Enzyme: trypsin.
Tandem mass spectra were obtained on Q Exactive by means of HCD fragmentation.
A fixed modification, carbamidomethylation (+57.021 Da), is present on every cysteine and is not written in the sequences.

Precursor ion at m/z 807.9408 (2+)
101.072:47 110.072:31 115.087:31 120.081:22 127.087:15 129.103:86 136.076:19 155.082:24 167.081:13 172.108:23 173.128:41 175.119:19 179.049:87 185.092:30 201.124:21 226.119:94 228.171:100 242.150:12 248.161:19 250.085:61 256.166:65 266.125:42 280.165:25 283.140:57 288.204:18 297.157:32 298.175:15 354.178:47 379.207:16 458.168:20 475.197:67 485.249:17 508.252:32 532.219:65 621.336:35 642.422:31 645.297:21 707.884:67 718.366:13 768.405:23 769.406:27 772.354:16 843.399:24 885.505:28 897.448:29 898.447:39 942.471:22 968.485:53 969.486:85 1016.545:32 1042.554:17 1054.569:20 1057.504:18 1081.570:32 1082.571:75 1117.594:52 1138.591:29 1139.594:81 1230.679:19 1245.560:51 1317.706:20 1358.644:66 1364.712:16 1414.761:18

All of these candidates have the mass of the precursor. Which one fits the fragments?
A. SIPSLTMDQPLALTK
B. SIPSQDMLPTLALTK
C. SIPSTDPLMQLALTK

Candidate A. Matched b and y ion counts: 11 for A, 8 for B and 8 for C.

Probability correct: 0.99
Matched peaks: {"y1-H2O": 129.103, "y13 2+": 707.884, "y10": 1117.594, "imm Q": 101.072, "a2": 173.128, "y9": 1016.545, "y6": 642.422, "y8": 885.505, "b3-H2O": 280.165, "b2": 201.124, "y12": 1317.706, "y11": 1230.679, "y2": 248.161, "y13": 1414.761, "b3": 298.175}